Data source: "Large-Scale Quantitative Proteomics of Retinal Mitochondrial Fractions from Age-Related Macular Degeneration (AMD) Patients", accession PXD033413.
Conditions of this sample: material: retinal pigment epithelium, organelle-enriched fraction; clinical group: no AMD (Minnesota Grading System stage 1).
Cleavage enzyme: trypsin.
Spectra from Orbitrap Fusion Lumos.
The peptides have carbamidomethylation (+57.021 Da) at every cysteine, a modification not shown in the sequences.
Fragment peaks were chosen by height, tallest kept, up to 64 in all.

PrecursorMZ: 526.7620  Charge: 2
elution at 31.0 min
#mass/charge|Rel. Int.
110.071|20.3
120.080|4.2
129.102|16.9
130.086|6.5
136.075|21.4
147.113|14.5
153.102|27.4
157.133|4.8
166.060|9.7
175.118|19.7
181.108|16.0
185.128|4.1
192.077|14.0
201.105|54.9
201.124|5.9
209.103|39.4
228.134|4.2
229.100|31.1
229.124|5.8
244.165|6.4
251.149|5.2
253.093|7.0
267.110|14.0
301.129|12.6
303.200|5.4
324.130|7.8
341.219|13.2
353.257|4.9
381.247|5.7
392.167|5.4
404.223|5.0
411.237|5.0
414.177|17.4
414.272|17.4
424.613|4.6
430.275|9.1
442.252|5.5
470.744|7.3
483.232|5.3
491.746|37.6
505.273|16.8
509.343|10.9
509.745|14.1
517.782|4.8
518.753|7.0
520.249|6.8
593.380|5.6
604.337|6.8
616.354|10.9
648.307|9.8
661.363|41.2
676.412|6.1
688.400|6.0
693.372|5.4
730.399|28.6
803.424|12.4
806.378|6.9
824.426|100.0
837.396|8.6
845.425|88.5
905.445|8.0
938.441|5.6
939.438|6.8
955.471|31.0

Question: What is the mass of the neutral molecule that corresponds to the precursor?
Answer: (m/z − 1.00728) × 2 = 1051.509 Da.

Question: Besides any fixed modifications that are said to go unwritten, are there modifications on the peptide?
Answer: No reportable modification.

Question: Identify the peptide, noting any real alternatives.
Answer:
- PMYGVTASAR	high

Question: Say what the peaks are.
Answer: 175.118 y1, 404.223 y4, 505.273 y5, 604.337 y6, 661.363 y7, 824.426 y8, 955.471 y9, 229.100 b2, 392.167 b3, 938.441 y9-NH3, 201.105 a2, 136.075 imm. Y

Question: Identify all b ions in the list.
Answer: b2 and b3.

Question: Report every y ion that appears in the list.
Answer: y1, y4, y5, y6, y7, y8 and y9.

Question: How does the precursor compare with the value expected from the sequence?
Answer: By calculation the m/z is 526.7633, which means an error of -2.5 ppm.